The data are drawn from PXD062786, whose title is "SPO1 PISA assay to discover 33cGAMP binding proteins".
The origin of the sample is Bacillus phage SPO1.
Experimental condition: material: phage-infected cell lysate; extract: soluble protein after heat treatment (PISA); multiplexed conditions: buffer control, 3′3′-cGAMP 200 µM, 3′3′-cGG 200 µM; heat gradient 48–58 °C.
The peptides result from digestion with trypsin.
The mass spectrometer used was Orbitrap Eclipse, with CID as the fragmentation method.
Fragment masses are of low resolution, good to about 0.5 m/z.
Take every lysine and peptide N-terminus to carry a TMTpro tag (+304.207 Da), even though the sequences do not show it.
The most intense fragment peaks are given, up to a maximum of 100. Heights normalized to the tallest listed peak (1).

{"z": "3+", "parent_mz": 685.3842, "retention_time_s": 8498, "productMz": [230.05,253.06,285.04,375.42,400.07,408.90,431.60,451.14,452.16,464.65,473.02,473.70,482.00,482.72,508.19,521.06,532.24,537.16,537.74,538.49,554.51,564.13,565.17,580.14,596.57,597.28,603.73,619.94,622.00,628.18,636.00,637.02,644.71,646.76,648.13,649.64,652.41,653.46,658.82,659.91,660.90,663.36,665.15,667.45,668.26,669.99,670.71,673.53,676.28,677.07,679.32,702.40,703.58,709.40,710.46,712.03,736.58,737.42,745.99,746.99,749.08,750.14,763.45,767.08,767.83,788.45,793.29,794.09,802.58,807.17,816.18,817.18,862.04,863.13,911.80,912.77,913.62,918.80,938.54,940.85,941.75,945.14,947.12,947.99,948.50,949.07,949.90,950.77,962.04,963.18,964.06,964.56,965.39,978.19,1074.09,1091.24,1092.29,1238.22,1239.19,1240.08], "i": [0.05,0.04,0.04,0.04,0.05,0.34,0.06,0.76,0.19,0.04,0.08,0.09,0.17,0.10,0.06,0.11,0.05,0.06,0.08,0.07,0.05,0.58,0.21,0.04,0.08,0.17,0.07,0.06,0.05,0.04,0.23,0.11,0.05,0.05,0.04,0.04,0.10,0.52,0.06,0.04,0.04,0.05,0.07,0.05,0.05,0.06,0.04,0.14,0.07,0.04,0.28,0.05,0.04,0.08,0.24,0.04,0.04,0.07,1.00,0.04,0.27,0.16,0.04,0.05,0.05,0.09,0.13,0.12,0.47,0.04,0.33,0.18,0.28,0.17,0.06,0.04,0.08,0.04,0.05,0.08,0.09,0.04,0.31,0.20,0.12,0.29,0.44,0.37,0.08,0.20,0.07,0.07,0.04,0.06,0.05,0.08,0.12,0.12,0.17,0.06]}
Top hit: TDDLITQFHDIK
ID confidence: high
Molecular formula: C80[13C]14H150N18[15N]4O28
Calculated monoisotopic mass: 2053.1341 Da
Error: -1.6 ppm
Explained intensity: 50%
Bond coverage: 7 of 11
Observed mass: 2053.131 Da
Order taken from the database: T1-D2, T6-F8, H9-D10
Fragment ions:
m/z 408.90: y4++
m/z 451.14: y1
m/z 452.16: y1 iso1
m/z 482.00: b6++ or y5++
m/z 521.06: b2
m/z 564.13: y2
m/z 565.17: y2 iso1
m/z 596.57: y7++
m/z 636.00: b3
m/z 637.02: b3 iso1
m/z 653.46: y8++
m/z 745.99: b10++
m/z 749.08: b4
m/z 750.14: b4 iso1
m/z 793.29: b11-H2O++
m/z 802.58: b11++
m/z 816.18: y4
m/z 817.18: y4 iso1
m/z 862.04: b5
m/z 863.13: b5 iso1
m/z 963.18: y5 or b6
m/z 1091.24: y6 or b7
m/z 1238.22: b8